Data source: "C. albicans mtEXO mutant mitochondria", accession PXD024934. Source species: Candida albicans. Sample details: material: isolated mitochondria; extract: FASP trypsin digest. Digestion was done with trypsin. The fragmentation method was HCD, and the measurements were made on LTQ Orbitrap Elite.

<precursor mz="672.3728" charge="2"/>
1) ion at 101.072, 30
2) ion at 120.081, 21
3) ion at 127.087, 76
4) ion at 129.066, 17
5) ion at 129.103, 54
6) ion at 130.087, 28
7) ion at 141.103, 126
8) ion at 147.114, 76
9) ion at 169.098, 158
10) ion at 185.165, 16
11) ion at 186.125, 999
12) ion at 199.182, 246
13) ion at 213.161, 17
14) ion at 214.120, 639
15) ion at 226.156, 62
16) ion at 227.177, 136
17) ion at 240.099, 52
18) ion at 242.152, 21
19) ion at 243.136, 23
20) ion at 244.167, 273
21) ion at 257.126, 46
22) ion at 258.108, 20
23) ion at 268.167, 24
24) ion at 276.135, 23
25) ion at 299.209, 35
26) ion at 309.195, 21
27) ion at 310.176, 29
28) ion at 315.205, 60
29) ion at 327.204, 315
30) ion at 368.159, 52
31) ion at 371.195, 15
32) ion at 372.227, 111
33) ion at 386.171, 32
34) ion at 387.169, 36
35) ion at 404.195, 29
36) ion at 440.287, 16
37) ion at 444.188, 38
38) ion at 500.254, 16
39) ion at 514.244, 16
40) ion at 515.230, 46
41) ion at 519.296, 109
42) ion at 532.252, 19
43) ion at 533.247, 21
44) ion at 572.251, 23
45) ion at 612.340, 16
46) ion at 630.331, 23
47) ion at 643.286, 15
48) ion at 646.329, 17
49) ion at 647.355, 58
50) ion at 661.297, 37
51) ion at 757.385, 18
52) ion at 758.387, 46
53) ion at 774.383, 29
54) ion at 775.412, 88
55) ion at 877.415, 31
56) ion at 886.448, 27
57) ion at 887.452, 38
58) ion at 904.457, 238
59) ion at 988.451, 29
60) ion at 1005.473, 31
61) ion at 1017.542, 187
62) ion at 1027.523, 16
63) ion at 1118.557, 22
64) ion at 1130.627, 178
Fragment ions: 147.11 y1, 244.17 y2, 315.21 y3, 372.23 y4, 519.30 y5, 647.36 y6, 775.41 y7, 904.46 y8, 1017.54 y9, 1130.63 y10, 214.12 b2, 327.20 b3, 440.29 b4, 129.10 y1-H2O, 130.09 y1-NH3, 226.16 y2-H2O, 630.33 y6-NH3, 758.39 y7-NH3, 886.45 y8-H2O, 309.20 b3-H2O, 310.18 b3-NH3, 186.13 a2, 299.21 a3, 129.07 int. GA, 141.10 int. AP-CO, 169.10 int. AP, 185.17 int. VL-CO, 199.18 int. LI-CO, 213.16 int. VL, 227.18 int. LI, 240.10 int. EQ-H2O, 243.14 int. IE, 257.13 int. QQ, 258.11 int. EQ, 276.14 int. QF, 368.16 int. EQQ-H2O, 371.20 int. IEQ, 386.17 int. EQQ, 404.20 int. QQF, 101.07 Q immonium, 120.08 F immonium
Top hit: NVLIEQQFGAPK (confidence 0.99)
PTMs: none | Precursor mass error: +4.9 ppm | Intensity explained: 88% | Cleavages seen: 10 of 11 | Source protein: Heat shock protein 60, mitochondrial (HSP60, O74261) | Taxon: Candida albicans